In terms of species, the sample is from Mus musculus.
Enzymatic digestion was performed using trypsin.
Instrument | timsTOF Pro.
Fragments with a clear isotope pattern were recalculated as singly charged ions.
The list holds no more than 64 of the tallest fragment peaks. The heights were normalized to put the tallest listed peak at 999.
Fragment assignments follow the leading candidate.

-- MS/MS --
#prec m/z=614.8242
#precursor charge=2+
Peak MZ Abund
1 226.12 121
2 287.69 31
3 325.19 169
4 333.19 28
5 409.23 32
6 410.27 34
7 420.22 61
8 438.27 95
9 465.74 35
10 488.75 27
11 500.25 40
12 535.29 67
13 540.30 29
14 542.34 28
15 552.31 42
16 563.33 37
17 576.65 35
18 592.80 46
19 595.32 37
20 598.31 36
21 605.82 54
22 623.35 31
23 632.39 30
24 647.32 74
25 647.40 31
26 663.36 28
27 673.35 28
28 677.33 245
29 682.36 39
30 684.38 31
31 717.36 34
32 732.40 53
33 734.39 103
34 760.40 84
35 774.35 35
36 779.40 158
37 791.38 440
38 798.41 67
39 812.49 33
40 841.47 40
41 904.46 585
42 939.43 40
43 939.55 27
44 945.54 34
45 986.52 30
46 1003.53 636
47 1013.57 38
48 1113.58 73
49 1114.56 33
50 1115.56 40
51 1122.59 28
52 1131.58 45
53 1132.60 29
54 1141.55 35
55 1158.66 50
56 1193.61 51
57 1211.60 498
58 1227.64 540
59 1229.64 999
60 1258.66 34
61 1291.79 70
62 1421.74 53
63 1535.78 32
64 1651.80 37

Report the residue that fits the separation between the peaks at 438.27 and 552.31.
Delta = 114.04; match: asparagine (N) (residue mass 114.04).

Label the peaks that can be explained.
{"y3+ +TGR": 333.19, "y4+ +S": 420.22, "y6+ +AW": 677.33, "y7+ +N": 791.38, "y8+ +L": 904.46, "y9+ +V": 1003.53, "y10+ +Q": 1131.58, "b2+ +PQ": 226.12, "b3+ +V": 325.19, "b4+ +L": 438.27, "b5+ +N": 552.31, "b6+ +A": 623.35, "y7-NH3+": 774.35, "y10-H2O+": 1113.58, "y10-NH3+": 1114.56, "b5-NH3+": 535.29, "a4+": 410.27, "precursor-H2O++": 605.82, "y10-NH3+ isotope": 1115.56}

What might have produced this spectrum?
PQVLNAWSTGR
ID confidence: confident, 99%

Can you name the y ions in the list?
y3, y4, y6, y7, y8, y9 and y10.

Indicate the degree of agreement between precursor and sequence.
The calculated m/z is 614.8253, so the error is -1.8 ppm.

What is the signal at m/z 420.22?
The peak at m/z 420.22 is the ion y4+, which here means the last 4 residues (STGR), charge 1+.

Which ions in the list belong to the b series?
b2, b3, b4, b5 and b6.